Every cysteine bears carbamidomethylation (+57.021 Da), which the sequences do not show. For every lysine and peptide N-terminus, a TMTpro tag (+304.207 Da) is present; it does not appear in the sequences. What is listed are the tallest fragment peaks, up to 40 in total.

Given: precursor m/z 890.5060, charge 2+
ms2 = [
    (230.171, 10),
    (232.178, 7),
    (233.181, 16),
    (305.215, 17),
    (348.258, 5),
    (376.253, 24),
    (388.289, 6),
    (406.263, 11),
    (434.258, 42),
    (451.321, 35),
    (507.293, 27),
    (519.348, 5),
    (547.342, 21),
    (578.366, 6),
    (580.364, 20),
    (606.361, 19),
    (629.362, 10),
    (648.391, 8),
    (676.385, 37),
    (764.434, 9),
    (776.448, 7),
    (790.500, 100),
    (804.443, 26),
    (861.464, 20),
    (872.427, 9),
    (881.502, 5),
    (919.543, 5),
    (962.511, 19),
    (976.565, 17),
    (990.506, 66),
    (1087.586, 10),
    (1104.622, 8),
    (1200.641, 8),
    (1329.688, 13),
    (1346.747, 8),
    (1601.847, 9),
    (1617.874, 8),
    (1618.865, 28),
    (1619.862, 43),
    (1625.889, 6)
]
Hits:
* ELEQGEPLEK 0.99
Formula: C66[13C]14H132N14[15N]4O26; Theoretical neutral mass: 1778.9911 Da; Precursor mass error: +3.5 ppm; Backbone bonds with an ion: 8 of 9; Protein: Fermitin family homolog 1 (FERMT1, Q9BQL6); Location: 408-417; Observed mass: 1778.997 Da; Residues the ladder does not order: P7-L8
Ion assignments:
305.215,tag ion
406.263,a1
434.258,b1
451.321,y1
519.348,a2
547.342,b2
580.364,y2
648.391,a3
676.385,b3
776.448,a4
790.500,y4
804.443,b4
861.464,b5
881.502,precursor-H2O²⁺
919.543,y5
962.511,a6
976.565,y6
990.506,b6
1104.622,y7
1200.641,b8
1329.688,b9
1346.747,y9

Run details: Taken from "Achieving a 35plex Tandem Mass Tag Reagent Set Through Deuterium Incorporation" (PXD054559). Biological source: Homo sapiens. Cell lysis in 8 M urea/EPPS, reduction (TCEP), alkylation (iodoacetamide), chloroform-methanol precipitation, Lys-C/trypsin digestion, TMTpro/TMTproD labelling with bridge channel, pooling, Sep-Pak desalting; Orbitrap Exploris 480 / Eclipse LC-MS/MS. The sample: material: cells. Proteins were proteolysed with trypsin. Fragmentation was done with HCD.